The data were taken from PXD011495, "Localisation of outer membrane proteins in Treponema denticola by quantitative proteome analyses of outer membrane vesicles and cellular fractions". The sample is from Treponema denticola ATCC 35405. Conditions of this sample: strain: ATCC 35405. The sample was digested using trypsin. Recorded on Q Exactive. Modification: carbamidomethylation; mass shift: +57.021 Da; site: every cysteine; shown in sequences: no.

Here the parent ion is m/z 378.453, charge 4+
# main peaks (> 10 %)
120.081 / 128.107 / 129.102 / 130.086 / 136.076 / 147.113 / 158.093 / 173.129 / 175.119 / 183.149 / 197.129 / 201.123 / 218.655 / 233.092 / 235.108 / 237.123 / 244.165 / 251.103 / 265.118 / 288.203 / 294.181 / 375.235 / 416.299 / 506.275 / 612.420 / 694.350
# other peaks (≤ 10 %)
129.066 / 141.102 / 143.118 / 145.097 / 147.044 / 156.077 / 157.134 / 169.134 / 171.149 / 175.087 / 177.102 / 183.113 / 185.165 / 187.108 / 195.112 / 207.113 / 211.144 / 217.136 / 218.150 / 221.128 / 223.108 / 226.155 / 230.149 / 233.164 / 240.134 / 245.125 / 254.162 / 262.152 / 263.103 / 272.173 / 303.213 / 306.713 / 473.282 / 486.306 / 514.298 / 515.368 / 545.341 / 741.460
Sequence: YDFDTKEPVLKR
Posterior probability: 0.99
Matched intensity: 34% | Bonds covered: 6 of 11 | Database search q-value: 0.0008 | From protein: Mannosylglycerate hydrolase MGH1-like glycoside hydrolase domain-containing protein (TDE_0996, Q73P04) | Protein's organism: Treponema denticola | Neutral mass: 1509.783 Da
Fragment matches: imm. Y = 136.076; imm. F = 120.081; y1+ = 175.119; a2+ = 251.103; y5+ = 612.420; y3+ = 416.299; y1-NH3+ = 158.093; y2+ = 303.213; y6+ = 741.460; y4+ = 515.368; y5++ = 306.713